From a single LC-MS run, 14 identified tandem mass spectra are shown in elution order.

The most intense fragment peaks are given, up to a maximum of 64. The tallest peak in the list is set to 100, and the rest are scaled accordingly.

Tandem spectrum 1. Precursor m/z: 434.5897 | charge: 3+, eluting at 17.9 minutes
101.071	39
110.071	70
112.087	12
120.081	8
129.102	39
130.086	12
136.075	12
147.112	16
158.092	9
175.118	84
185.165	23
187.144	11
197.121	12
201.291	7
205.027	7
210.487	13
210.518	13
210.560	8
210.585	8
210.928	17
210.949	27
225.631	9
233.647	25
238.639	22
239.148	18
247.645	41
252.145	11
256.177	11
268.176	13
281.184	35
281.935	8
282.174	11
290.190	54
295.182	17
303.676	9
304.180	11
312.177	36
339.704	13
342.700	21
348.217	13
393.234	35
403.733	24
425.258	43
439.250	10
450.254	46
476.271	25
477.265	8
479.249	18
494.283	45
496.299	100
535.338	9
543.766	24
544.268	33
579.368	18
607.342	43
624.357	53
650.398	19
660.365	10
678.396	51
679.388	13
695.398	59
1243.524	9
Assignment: VRHTLAQAIHR 99%
What each peak is: 175.118 (y1); 312.177 (y2); 425.258 (y3); 496.299 (y4); 624.357 (y5); 695.398 (y6); 256.177 (b2); 393.234 (b3); 197.121 (b3++); 494.283 (b4); 247.645 (b4++); 678.396 (b6); 339.704 (b6++); 403.733 (b7++); 439.250 (b8++); 158.092 (y1-NH3); 239.148 (b2-NH3); 120.081 (b2-NH3++); 476.271 (b4-H2O); 238.639 (b4-H2O++); 295.182 (b5-H2O++); 101.071 (imm. Q); 110.071 (imm. H); 112.087 (imm. R-NH3)

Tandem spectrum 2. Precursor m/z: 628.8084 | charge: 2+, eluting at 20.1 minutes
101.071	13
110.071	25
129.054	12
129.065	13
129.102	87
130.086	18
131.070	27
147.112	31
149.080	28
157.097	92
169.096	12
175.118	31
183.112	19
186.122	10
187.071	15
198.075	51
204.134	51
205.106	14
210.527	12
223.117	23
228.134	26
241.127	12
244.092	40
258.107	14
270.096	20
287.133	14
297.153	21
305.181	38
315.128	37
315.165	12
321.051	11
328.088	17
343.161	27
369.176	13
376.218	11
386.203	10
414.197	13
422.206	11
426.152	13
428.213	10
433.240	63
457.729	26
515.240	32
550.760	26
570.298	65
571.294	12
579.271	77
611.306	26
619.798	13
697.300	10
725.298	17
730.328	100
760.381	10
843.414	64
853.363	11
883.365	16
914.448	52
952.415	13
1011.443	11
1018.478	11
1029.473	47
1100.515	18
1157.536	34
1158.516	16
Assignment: VGADAVC[+71.0371]HGATGK 90%
What each peak is: 147.112 (y1); 204.134 (y2); 305.181 (y3); 376.218 (y4); 433.240 (y5); 570.298 (y6); 843.414 (y8); 422.206 (y8++); 914.448 (y9); 457.729 (y9++); 1029.473 (y10); 515.240 (y10++); 1100.515 (y11); 550.760 (y11++); 1157.536 (y12); 579.271 (y12++); 157.097 (b2); 228.134 (b3); 343.161 (b4); 414.197 (b5); 130.086 (y1-NH3); 186.122 (y2-H2O); 129.102 (a2); 315.165 (a4); 386.203 (a5); 619.798 (parent-H2O++); 101.071 (int GA-CO); 129.065 (int GA); 187.071 (int AD); 244.092 (int GAD); 258.107 (int ADA); 287.133 (int GATG); 315.128 (int GADA); 110.071 (imm. H)

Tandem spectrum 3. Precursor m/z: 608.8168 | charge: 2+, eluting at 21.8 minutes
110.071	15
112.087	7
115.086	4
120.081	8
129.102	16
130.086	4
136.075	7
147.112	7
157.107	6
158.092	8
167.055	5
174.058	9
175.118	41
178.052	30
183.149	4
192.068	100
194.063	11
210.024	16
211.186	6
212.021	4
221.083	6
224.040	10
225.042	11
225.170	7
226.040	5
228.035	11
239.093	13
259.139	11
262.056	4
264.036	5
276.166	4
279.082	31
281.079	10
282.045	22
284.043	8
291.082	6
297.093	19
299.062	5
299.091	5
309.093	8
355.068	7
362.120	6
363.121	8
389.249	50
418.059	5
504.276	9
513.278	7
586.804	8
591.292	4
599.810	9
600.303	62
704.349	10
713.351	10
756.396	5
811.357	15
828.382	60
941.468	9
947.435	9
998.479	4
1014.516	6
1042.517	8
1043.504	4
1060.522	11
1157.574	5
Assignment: RLNEAEDLTR 99%
What each peak is: 175.118 (y1); 276.166 (y2); 389.249 (y3); 504.276 (y4); 704.349 (y6); 947.435 (y8); 1060.522 (y9); 513.278 (b4); 713.351 (b6); 828.382 (b7); 941.468 (b8); 1042.517 (b9); 157.107 (y1-H2O); 158.092 (y1-NH3); 259.139 (y2-NH3); 1043.504 (y9-NH3); 811.357 (b7-NH3); 1014.516 (a9); 599.810 (parent-H2O++); 600.303 (parent-NH3++); 112.087 (imm. R-NH3)

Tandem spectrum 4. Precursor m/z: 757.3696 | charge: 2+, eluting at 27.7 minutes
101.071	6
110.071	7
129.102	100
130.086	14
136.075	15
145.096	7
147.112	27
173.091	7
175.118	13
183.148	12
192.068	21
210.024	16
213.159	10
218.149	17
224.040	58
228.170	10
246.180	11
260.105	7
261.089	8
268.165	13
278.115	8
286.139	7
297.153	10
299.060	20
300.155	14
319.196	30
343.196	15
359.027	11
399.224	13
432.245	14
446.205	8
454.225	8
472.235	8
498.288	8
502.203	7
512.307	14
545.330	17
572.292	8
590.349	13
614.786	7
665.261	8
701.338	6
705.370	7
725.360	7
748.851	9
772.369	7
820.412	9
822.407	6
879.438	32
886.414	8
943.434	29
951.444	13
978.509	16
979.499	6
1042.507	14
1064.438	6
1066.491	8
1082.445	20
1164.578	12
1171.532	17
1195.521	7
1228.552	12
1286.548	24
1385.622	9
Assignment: KVDGYMDDSAITAK 90%
What each peak is: 147.112 (y1); 218.149 (y2); 319.196 (y3); 590.349 (y6); 705.370 (y7); 820.412 (y8); 951.444 (y9); 1171.532 (y11); 1286.548 (y12); 1385.622 (y13); 228.170 (b2); 343.196 (b3); 1082.445 (b10); 1195.521 (b11); 129.102 (y1-H2O); 130.086 (y1-NH3); 1064.438 (b10-H2O); 748.851 (parent-NH3++); 136.075 (imm. Y)

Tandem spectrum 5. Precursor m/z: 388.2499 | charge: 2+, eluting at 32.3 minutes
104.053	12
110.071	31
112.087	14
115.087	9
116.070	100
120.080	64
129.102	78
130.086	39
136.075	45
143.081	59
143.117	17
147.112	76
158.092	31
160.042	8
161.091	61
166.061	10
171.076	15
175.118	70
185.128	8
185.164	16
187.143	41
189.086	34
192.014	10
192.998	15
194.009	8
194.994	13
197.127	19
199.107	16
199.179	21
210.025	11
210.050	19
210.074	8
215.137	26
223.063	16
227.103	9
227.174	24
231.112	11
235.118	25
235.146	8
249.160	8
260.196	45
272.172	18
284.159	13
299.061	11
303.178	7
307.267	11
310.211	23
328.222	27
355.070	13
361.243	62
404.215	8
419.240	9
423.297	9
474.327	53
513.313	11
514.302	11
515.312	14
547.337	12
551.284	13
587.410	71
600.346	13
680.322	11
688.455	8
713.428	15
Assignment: STLITLK 98%
What each peak is: 147.112 (y1); 260.196 (y2); 361.243 (y3); 474.327 (y4); 587.410 (y5); 688.455 (y6); 189.086 (b2); 129.102 (y1-H2O); 130.086 (y1-NH3); 171.076 (b2-H2O); 284.159 (b3-H2O); 161.091 (a2); 310.211 (int TLI-H2O); 328.222 (int TLI)

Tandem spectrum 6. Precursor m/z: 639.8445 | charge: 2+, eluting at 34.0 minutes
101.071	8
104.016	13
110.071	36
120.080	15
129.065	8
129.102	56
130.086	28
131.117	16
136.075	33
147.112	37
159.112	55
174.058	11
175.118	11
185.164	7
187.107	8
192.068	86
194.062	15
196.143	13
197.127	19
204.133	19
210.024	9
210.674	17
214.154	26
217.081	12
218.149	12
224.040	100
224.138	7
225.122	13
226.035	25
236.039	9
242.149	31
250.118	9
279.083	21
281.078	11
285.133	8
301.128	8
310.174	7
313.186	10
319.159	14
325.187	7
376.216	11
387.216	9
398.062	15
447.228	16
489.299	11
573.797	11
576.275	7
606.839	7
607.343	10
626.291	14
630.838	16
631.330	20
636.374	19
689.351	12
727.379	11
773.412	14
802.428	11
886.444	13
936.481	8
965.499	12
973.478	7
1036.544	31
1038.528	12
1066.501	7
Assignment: QLTYHFLSAAK 99%
What each peak is: 147.112 (y1); 218.149 (y2); 376.216 (y4); 489.299 (y5); 636.374 (y6); 387.216 (y7++); 936.481 (y8); 242.149 (b2); 129.102 (y1-H2O); 130.086 (y1-NH3); 310.174 (y6-NH3++); 224.138 (b2-H2O); 225.122 (b2-NH3); 325.187 (b3-H2O); 626.291 (b5-NH3); 886.444 (b7-NH3); 973.478 (b8-NH3); 101.071 (a1); 214.154 (a2); 630.838 (parent-H2O++); 631.330 (parent-NH3++); 110.071 (imm. H); 120.080 (imm. F); 136.075 (imm. Y)

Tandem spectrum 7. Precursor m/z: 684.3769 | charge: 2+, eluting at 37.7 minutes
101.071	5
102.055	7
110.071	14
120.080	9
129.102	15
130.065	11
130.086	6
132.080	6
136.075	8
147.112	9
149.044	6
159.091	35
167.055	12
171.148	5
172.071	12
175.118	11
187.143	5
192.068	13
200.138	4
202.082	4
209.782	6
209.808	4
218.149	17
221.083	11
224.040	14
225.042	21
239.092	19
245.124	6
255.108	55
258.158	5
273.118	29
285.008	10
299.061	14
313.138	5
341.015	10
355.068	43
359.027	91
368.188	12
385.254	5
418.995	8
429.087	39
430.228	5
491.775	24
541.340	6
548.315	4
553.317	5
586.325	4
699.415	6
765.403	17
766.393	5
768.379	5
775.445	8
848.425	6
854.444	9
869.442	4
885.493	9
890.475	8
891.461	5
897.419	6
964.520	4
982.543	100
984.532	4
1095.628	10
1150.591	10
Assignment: NGTLPWLRPDAK 99%
What each peak is: 147.112 (y1); 218.149 (y2); 430.228 (y4); 586.325 (y5); 699.415 (y6); 885.493 (y7); 982.543 (y8); 491.775 (y8++); 1095.628 (y9); 548.315 (y9++); 172.071 (b2); 273.118 (b3); 1150.591 (b10); 129.102 (y1-H2O); 130.086 (y1-NH3); 200.138 (y2-H2O); 255.108 (b3-H2O); 368.188 (b4-H2O); 245.124 (a3); 765.403 (int PWLRPD); 159.091 (imm. W)

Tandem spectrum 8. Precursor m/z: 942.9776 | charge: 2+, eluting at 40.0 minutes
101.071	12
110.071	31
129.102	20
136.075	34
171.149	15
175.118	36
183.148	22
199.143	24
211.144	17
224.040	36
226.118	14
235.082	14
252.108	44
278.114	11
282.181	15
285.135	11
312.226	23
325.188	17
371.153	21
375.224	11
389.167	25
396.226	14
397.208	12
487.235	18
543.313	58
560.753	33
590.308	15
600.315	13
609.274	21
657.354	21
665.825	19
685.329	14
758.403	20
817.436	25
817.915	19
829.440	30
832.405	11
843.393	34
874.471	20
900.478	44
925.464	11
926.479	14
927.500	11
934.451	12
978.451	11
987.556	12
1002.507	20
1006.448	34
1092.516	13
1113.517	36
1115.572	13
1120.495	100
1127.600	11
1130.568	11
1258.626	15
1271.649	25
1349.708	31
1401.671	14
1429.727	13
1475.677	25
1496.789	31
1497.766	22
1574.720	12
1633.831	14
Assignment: NHHFSFQLGSLTNINR 90%
What each peak is: 175.118 (y1); 874.471 (y8); 987.556 (y9); 1349.708 (y12); 1496.789 (y13); 1633.831 (y14); 817.436 (y14++); 252.108 (b2); 389.167 (b3); 685.329 (b12++); 600.315 (y5-NH3); 235.082 (b2-NH3); 371.153 (b3-H2O); 934.451 (parent-NH3++); 101.071 (imm. Q); 110.071 (imm. H)

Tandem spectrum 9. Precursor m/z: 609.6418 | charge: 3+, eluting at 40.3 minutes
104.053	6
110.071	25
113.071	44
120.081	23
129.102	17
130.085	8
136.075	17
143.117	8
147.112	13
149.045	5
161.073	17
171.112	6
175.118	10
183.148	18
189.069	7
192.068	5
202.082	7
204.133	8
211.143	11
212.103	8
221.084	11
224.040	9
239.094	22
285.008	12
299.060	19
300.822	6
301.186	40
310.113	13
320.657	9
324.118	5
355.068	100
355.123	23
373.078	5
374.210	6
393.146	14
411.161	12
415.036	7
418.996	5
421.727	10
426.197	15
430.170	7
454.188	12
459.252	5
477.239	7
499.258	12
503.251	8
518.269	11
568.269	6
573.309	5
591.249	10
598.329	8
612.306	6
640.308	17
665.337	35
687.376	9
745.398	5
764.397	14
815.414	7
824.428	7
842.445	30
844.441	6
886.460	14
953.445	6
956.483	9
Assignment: GMPLYEHIAELNGTPGK 99%
What each peak is: 147.112 (y1); 204.133 (y2); 301.186 (y3); 459.252 (y5); 815.414 (y8); 886.460 (y9); 189.069 (b2); 129.102 (y1-H2O); 130.085 (y1-NH3); 161.073 (a2); 430.170 (int YEH); 503.251 (int PLYE); 640.308 (int PLYEH); 104.053 (imm. M); 110.071 (imm. H); 136.075 (imm. Y)

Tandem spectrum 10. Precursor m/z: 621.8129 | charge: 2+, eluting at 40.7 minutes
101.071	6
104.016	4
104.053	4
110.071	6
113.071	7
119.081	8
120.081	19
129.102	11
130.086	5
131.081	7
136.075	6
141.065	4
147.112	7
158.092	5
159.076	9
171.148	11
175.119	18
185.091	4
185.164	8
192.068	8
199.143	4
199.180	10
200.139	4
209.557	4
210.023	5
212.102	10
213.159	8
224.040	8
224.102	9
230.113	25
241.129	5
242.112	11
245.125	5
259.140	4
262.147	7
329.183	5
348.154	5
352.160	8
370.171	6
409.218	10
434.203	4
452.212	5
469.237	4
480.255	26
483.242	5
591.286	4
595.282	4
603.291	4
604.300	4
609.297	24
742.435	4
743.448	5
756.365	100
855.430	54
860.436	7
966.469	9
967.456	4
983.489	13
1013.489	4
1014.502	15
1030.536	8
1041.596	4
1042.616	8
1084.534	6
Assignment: GTTQVFEAFSR 90%
What each peak is: 175.119 (y1); 262.147 (y2); 409.218 (y3); 480.255 (y4); 609.297 (y5); 756.365 (y6); 855.430 (y7); 983.489 (y8); 1084.534 (y9); 159.076 (b2); 158.092 (y1-NH3); 245.125 (y2-NH3); 591.286 (y5-H2O); 966.469 (y8-NH3); 483.242 (y8-H2O++); 141.065 (b2-H2O); 242.112 (b3-H2O); 370.171 (b4-H2O); 469.237 (b5-H2O); 131.081 (a2); 212.102 (int TQ-H2O); 230.113 (int TQ); 329.183 (int TQV); 348.154 (int FEA); 101.071 (imm. Q); 120.081 (imm. F)

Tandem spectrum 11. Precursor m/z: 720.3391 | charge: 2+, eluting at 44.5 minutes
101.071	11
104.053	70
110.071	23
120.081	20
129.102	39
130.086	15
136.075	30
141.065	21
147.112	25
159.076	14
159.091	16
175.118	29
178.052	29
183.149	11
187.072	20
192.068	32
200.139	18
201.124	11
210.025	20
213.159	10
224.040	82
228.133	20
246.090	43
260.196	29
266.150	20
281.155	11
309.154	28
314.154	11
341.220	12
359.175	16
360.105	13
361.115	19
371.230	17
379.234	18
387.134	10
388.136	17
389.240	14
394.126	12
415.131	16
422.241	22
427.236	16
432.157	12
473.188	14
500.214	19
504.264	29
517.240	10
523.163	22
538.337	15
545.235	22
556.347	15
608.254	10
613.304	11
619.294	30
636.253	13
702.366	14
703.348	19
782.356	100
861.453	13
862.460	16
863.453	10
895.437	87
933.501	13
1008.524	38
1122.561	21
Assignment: ADMNLLYDDELK 99%
What each peak is: 147.112 (y1); 260.196 (y2); 389.240 (y3); 504.264 (y4); 619.294 (y5); 782.356 (y6); 895.437 (y7); 1008.524 (y8); 1122.561 (y9); 187.072 (b2); 432.157 (b4); 545.235 (b5); 129.102 (y1-H2O); 130.086 (y1-NH3); 371.230 (y3-H2O); 415.131 (b4-NH3); 159.076 (a2); 517.240 (a5); 200.139 (int NL-CO); 228.133 (int NL); 246.090 (int MN); 341.220 (int NLL); 359.175 (int MNL); 360.105 (int DDE); 361.115 (int DMN); 394.126 (int YDD); 473.188 (int DDEL); 523.163 (int YDDE); 104.053 (imm. M); 136.075 (imm. Y)

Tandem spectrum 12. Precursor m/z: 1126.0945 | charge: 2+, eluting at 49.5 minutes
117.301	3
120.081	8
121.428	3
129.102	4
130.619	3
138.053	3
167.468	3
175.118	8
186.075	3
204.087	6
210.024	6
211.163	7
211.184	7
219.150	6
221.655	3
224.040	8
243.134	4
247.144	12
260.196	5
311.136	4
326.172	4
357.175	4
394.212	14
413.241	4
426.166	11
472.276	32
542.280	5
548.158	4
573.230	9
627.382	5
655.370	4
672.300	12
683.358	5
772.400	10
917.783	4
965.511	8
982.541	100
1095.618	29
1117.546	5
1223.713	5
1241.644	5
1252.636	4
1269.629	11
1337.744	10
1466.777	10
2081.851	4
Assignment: VFFYDIENKLPLGNAQQVR 99%
What each peak is: 175.118 (y1); 772.400 (y7); 982.541 (y9); 1095.618 (y10); 1223.713 (y11); 1337.744 (y12); 1466.777 (y13); 247.144 (b2); 394.212 (b3); 672.300 (b5); 1269.629 (b10); 965.511 (y9-NH3); 1252.636 (b10-NH3); 219.150 (a2); 1241.644 (a10); 243.134 (int IE); 311.136 (int FY); 357.175 (int IEN); 426.166 (int FYD); 573.230 (int FFYD); 120.081 (imm. F)

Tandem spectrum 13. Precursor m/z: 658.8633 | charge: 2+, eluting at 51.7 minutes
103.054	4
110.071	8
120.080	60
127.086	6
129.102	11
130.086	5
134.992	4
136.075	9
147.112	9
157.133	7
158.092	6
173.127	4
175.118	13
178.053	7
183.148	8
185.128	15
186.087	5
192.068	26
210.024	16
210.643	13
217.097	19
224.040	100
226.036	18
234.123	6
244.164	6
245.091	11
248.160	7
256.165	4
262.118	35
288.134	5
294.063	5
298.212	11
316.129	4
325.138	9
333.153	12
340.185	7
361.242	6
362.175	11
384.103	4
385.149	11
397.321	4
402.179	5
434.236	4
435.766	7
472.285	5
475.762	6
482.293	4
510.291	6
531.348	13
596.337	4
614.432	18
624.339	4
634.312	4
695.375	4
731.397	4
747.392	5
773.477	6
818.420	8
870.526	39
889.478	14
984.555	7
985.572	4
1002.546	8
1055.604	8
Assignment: FNANPLEGLLTK 99%
What each peak is: 147.112 (y1); 248.160 (y2); 361.242 (y3); 531.348 (y5); 773.477 (y7); 870.526 (y8); 435.766 (y8++); 1055.604 (y10); 262.118 (b2); 333.153 (b3); 129.102 (y1-H2O); 130.086 (y1-NH3); 245.091 (b2-NH3); 316.129 (b3-NH3); 234.123 (a2); 340.185 (int PLE); 510.291 (int PLEGL); 120.080 (imm. F)

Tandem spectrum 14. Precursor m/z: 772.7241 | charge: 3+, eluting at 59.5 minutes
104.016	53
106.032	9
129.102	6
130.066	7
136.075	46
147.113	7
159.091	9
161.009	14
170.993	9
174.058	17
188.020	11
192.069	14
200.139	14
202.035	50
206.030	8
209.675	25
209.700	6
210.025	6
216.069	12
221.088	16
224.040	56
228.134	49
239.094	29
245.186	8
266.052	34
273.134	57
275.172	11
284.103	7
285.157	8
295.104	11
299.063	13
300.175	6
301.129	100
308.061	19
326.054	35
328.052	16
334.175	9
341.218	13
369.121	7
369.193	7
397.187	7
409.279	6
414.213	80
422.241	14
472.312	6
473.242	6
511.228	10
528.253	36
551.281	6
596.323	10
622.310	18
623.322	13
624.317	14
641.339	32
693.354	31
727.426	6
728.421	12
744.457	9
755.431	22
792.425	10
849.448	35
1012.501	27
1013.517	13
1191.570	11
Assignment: YGILGVEMEAAGIYGVAAEFGAK 99%
What each peak is: 147.113 (y1); 275.172 (y3); 422.241 (y4); 551.281 (y5); 622.310 (y6); 693.354 (y7); 792.425 (y8); 849.448 (y9); 1012.501 (y10); 221.088 (b2); 334.175 (b3); 1191.570 (b12); 129.102 (y1-H2O); 200.139 (y2-H2O); 136.075 (imm. Y)

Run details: Cleaved with trypsin. What were the spectra measured on? Q Exactive HF.